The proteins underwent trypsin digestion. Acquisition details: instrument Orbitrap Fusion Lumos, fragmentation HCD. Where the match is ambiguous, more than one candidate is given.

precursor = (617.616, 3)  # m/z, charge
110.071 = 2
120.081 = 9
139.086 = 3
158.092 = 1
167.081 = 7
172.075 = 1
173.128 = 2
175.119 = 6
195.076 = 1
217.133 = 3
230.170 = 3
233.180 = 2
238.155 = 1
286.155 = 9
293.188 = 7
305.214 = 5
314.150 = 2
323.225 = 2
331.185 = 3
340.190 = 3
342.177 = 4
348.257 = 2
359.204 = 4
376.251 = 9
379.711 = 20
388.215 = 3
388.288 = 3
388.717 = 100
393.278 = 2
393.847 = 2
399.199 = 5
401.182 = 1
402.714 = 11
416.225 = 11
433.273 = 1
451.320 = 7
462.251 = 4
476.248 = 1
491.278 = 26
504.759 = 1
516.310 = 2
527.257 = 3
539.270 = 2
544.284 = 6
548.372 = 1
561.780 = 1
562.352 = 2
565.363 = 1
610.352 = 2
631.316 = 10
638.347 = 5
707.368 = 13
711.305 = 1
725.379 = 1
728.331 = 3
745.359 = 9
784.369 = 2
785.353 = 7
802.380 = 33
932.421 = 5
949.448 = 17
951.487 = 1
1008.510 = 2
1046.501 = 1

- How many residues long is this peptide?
  Length: 14 residues.

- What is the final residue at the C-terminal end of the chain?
  R, that is, arginine.

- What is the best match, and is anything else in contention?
  (tmtpro)-ADFS(ph)PFGNSQGPSR (prob. 99%)

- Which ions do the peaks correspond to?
  - 120.081: imm(F)
- 158.092: y1-NH3
- 175.119: y1
- 305.214: whole tag
- 342.177: y3-NH3
- 348.257: a1
- 359.204: y3
- 376.251: b1
- 399.199: y4-NH3
- 416.225: y4
- 491.278: b2
- 527.257: y5-NH3
- 544.284: y5
- 610.352: a3
- 631.316: y6
- 638.347: b3
- 707.368: b4-H3PO4
- 728.331: y7-NH3
- 745.359: y7
- 784.369: y8-H2O
- 785.353: y8-NH3
- 802.380: y8
- 932.421: y9-NH3
- 949.448: y9
- 951.487: b6-H3PO4
- 1008.510: b7-H3PO4
- 1046.501: y10